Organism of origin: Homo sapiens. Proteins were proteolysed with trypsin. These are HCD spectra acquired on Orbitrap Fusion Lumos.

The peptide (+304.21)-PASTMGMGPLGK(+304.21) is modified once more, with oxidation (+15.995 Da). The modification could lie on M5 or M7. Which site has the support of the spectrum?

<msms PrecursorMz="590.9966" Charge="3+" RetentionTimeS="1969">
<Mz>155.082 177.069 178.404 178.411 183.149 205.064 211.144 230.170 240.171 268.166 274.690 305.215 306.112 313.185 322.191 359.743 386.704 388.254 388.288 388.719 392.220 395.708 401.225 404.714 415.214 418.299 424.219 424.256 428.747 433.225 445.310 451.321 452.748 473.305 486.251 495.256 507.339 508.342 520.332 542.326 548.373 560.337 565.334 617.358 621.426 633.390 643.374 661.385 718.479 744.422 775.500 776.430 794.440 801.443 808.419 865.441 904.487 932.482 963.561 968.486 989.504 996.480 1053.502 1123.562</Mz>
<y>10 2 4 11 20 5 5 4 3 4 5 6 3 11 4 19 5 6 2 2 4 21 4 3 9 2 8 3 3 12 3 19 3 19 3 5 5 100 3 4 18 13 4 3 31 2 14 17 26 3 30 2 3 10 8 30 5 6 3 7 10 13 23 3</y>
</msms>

The signal assigned to b5 at 808.419, b6 at 865.441 and y7 at 963.561 is compatible with M5 and not with M7. With the modification at M5, the peptide reads (+304.21)-PASTM(+15.99)GMGPLGK(+304.21).

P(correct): 99%
Peak identities: y2 508.342, y3 621.426, y5 775.500, b6 865.441, y4 718.479, b8 1053.502, int(PL-28) 183.149, y4^2 359.743, b2 473.305, y1 451.321, b4 661.385, b4-18 643.374, b7 996.480, b3 560.337, int(GP) 155.082, b8-64 989.504, b6-64 801.443, b5 808.419, a7 968.486, b7-64 932.482, cleaved tag 305.215, y5^2 388.254, int(PL) 211.144, int(M(+15.99)G) 205.064, int(GPL) 268.166, b3-18 542.326, y7 963.561, b5-64 744.422, a2 445.310, int(TM(+15.99)G) 306.112, a4 633.390, int(M(+15.99)G-28) 177.069